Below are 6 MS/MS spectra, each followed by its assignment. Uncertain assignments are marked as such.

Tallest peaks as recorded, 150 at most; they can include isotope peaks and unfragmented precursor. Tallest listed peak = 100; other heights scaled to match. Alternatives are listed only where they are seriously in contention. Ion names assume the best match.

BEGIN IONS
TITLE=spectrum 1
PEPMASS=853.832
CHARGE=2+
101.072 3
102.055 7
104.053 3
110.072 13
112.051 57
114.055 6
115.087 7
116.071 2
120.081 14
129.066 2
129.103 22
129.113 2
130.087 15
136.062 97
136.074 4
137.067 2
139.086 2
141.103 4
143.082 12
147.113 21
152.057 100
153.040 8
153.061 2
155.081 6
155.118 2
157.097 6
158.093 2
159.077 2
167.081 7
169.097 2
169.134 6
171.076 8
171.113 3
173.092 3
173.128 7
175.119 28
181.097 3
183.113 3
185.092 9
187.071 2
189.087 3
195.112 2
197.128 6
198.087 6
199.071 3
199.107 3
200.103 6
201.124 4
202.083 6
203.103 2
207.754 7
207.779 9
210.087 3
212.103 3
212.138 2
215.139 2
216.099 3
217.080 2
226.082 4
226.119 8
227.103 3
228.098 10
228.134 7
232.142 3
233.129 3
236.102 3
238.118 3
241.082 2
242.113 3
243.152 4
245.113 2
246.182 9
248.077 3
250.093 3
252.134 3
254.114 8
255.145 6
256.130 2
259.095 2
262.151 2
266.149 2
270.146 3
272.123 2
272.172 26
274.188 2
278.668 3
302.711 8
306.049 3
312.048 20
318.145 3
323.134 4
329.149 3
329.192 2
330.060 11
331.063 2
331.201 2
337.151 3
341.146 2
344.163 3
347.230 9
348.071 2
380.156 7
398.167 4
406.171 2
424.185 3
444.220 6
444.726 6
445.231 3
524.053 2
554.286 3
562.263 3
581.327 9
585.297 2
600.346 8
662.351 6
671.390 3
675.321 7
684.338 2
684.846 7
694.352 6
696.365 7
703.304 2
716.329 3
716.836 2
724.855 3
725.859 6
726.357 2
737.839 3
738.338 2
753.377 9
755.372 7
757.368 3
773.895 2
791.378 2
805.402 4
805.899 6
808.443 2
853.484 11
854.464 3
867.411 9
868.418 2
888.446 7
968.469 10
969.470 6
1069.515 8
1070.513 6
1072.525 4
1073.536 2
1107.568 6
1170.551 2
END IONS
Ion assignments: no assignments
Best candidate: no confident match

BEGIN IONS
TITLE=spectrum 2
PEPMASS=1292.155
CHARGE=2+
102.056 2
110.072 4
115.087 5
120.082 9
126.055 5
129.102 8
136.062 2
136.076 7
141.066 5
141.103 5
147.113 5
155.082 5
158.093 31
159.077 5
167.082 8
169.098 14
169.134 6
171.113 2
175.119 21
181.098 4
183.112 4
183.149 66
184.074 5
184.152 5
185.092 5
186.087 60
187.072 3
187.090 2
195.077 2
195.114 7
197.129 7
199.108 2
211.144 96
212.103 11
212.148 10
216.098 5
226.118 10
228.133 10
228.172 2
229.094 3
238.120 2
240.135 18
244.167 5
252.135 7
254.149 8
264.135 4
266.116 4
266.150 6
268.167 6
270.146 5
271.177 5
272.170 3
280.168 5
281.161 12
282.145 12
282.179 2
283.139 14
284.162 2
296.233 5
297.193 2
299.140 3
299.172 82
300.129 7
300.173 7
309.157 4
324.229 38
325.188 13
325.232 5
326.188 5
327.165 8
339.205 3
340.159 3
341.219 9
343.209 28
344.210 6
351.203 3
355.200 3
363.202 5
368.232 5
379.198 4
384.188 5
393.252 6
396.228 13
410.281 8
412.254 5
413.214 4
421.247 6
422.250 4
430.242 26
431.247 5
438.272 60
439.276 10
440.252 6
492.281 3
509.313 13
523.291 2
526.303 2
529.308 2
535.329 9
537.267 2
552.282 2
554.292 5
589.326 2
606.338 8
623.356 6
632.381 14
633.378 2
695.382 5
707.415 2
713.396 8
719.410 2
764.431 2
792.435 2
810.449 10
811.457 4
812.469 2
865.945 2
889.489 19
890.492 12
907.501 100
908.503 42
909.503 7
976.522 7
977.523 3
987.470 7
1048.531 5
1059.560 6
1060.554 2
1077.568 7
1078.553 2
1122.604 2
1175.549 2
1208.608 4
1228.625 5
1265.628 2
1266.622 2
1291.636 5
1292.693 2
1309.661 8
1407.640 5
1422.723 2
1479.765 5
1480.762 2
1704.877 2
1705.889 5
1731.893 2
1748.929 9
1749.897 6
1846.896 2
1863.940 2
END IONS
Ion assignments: no assignments
Best candidate: unidentified

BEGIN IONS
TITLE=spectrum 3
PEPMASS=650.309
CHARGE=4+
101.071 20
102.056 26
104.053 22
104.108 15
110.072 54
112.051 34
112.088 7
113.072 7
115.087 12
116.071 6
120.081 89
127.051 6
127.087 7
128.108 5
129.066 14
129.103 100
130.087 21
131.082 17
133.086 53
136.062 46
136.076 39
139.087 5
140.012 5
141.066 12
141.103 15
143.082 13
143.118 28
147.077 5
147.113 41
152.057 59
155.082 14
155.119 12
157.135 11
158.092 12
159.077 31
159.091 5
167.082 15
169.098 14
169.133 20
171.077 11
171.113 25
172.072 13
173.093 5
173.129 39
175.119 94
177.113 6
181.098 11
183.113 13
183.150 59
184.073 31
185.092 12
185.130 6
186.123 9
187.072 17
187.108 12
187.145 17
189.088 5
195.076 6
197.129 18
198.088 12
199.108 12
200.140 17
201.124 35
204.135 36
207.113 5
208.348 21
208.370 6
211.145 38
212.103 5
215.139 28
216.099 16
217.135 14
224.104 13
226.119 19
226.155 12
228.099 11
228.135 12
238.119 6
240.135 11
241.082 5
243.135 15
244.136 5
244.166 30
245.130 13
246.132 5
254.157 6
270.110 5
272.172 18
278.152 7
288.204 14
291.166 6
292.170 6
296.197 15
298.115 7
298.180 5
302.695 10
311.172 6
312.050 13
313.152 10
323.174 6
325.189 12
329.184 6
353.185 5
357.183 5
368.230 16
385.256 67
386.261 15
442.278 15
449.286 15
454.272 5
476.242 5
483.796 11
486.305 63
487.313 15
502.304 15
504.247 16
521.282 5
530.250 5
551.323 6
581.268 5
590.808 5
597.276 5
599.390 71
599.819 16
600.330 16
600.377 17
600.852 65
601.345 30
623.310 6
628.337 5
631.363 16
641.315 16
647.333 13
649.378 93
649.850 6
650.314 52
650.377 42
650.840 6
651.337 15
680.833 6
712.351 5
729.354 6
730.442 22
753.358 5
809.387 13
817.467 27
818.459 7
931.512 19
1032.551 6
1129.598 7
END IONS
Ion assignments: no assignments
Best candidate: no peptide assigned

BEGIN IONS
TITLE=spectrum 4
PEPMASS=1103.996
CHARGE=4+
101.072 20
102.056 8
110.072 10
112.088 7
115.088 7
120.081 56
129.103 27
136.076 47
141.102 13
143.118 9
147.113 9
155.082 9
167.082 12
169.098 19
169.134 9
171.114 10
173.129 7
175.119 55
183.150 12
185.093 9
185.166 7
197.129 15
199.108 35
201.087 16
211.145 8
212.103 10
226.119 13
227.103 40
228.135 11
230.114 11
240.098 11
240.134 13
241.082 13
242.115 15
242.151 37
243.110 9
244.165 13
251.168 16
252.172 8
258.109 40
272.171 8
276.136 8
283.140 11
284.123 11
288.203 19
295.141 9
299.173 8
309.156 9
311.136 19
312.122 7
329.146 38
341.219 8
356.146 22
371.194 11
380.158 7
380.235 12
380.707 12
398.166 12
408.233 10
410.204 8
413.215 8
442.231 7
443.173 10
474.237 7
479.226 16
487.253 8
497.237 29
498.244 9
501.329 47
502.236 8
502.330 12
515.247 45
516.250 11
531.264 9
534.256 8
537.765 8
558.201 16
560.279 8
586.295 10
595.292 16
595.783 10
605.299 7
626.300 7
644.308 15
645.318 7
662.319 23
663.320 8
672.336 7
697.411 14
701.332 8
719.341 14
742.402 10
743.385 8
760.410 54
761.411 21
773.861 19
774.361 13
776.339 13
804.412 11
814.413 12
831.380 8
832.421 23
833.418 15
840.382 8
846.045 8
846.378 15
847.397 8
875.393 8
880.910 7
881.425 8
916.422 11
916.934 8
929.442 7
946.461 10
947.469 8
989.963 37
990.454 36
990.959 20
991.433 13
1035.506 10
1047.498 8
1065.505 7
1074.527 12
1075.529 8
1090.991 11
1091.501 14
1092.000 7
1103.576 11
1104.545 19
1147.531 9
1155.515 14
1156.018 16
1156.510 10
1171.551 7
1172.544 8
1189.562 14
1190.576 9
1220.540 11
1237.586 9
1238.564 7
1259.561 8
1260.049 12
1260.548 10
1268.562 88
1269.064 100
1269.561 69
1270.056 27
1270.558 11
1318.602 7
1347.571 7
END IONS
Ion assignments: no assignments
Best candidate: no peptide assigned

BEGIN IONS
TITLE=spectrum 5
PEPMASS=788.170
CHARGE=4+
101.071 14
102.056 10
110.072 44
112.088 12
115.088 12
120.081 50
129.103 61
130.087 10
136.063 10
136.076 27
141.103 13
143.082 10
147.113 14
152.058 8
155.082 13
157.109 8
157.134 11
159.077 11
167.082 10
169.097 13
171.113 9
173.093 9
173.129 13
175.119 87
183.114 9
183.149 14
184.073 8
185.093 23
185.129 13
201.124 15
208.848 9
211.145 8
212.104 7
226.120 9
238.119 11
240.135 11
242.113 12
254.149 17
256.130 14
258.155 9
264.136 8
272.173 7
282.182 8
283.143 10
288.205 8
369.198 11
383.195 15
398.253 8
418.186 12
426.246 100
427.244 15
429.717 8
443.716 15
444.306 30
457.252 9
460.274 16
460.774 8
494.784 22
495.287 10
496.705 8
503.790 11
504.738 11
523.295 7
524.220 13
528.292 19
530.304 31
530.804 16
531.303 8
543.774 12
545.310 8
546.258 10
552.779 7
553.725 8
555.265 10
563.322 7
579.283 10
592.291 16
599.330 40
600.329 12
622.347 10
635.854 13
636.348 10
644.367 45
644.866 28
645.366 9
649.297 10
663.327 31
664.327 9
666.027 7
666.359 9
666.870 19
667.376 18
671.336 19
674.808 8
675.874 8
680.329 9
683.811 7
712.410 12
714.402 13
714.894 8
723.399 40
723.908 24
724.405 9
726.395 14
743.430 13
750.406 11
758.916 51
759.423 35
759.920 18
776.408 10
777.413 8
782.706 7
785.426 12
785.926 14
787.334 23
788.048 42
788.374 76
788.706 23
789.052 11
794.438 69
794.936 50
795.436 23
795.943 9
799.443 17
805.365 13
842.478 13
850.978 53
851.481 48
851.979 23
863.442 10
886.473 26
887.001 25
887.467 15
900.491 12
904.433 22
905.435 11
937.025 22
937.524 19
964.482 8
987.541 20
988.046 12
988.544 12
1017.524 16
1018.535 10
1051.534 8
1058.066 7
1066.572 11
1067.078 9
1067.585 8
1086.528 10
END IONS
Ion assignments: no assignments
Best candidate: unknown

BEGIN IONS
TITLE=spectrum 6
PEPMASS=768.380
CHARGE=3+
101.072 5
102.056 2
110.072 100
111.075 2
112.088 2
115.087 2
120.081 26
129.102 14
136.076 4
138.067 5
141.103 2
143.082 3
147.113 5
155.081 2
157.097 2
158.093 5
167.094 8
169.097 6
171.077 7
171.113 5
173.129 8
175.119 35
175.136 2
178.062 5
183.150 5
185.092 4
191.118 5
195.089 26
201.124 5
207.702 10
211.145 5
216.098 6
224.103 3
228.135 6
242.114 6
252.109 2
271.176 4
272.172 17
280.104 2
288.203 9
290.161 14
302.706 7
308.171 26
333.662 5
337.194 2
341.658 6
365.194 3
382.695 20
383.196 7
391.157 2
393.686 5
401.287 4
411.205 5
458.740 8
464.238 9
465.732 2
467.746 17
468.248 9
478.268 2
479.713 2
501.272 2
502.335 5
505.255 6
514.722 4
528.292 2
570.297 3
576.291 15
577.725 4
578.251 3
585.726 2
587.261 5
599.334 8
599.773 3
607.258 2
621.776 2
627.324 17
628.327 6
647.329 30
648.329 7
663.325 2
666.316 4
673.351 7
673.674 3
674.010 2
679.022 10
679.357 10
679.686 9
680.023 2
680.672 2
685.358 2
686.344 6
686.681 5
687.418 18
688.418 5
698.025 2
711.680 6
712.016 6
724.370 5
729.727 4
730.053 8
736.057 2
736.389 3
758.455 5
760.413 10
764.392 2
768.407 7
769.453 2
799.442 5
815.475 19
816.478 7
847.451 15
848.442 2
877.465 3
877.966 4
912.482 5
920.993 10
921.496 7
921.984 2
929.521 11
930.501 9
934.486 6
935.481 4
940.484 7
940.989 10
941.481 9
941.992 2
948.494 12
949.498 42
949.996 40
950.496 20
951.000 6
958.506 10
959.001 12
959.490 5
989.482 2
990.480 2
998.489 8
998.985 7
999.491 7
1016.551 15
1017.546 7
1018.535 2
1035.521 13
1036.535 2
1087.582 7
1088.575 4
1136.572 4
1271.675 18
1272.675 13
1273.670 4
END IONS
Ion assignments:
m/z 101.072: immonium Q
m/z 110.072: immonium H
m/z 111.075: immonium H+i
m/z 112.088: immonium R-NH3
m/z 157.097: internal PS-CO
m/z 158.093: y1-NH3
m/z 167.094: internal GH-CO
m/z 171.113: b2
m/z 173.129: internal SL-CO
m/z 175.119: y1
m/z 185.092: internal PS
m/z 195.089: internal GH
m/z 201.124: internal SL
m/z 252.109: internal GHG
m/z 271.176: y2-NH3
m/z 288.203: y2
m/z 290.161: b3-H2O
m/z 308.171: b3
m/z 337.194: a4
m/z 365.194: b4
m/z 401.287: y3
m/z 467.746: b10-H3PO4²⁺
m/z 468.248: b10-H3PO4²⁺+i
m/z 502.335: y4
m/z 599.773: b12-H2O²⁺
m/z 627.324: y13-H2O²⁺
m/z 687.418: y6
m/z 688.418: y6+i
m/z 711.680: y21³⁺
m/z 712.016: y21³⁺+i
m/z 758.455: y7
m/z 815.475: y8
m/z 816.478: y8+i
m/z 847.451: b9-H2O
m/z 848.442: b9-NH3
m/z 877.465: y18-H3PO4²⁺
m/z 877.966: y18-H3PO4²⁺+i
m/z 912.482: y9-NH3
m/z 920.993: y19-H3PO4²⁺
m/z 921.496: y19-H3PO4²⁺+i
m/z 921.984: y19-H3PO4²⁺+2i
m/z 929.521: y9
m/z 934.486: b10-H3PO4
m/z 935.481: b10-H3PO4+i
m/z 949.498: y20-H3PO4²⁺
m/z 949.996: y20-H3PO4²⁺+i
m/z 950.496: y20-H3PO4²⁺+2i
m/z 951.000: y20-H3PO4²⁺+3i
m/z 959.490: b21-H3PO4²⁺
m/z 989.482: y20-H2O²⁺
m/z 998.489: y20²⁺
m/z 998.985: y20²⁺+i
m/z 999.491: y20²⁺+2i
m/z 1016.551: y10
m/z 1017.546: y10+i
m/z 1018.535: y10+2i
m/z 1087.582: y11
m/z 1088.575: y11+i
m/z 1271.675: y13
m/z 1272.675: y13+i
m/z 1273.670: y13+2i
Best candidate: LGHGSSLRGS(ph)PSASNGAGQTLLR
Estimated confidence: very likely, 90%
Other contenders: LGHGSS(ph)LRGSPSASNGAGQTLLR (long shot, 10%)
The peaks do not settle the modification site.
Theoretical neutral mass: 2302.1179 Da

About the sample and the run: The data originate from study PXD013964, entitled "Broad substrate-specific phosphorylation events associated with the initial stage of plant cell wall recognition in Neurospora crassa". Species: Neurospora crassa. For these measurements the instrument was Q Exactive.